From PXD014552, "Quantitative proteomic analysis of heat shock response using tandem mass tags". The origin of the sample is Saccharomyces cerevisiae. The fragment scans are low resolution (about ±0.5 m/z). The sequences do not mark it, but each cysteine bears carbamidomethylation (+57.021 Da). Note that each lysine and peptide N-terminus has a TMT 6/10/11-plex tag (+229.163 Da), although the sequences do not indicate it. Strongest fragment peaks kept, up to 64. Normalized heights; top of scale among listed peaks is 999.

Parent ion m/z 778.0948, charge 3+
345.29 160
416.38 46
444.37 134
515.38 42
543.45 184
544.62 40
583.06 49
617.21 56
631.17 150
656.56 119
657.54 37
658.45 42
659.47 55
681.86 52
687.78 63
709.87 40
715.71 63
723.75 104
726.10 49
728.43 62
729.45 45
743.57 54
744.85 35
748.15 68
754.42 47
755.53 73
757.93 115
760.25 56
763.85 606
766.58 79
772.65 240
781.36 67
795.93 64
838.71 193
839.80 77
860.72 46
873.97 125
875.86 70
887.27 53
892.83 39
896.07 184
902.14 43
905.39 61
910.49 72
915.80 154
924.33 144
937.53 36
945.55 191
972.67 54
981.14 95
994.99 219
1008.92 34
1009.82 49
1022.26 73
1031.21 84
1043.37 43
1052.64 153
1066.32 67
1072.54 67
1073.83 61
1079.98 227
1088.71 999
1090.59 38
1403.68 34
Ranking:
* DVVISCKGGADNATLTPR (confidence 99%)
PTMs: only the fixed ones | Monoisotopic mass: 2331.2622 Da | Intensity explained: 28% | Protein: Putative pyridoxal reductase (YPR127W, Q06494) | Residues: 83-100 | Protein's organism: Saccharomyces cerevisiae | Order taken from the database: C6-K7, G9-A10, D11-N12, A13-T14, L15-T16
Matched peaks: 345.29 -> b1, 416.38 -> a2, 444.37 -> b2, 515.38 -> a3, 543.45 -> b3, 544.62 -> b3 13C, 631.17 -> b7 2+, 656.56 -> b4, 657.54 -> b4 13C, 658.45 -> y6, 659.47 -> b8 2+, 723.75 -> b10 2+, 743.57 -> b5, 755.53 -> y7-NH3, 924.33 -> b14 2+, 994.99 -> y17 2+, 1031.21 -> b16 2+, 1079.98 -> b17 2+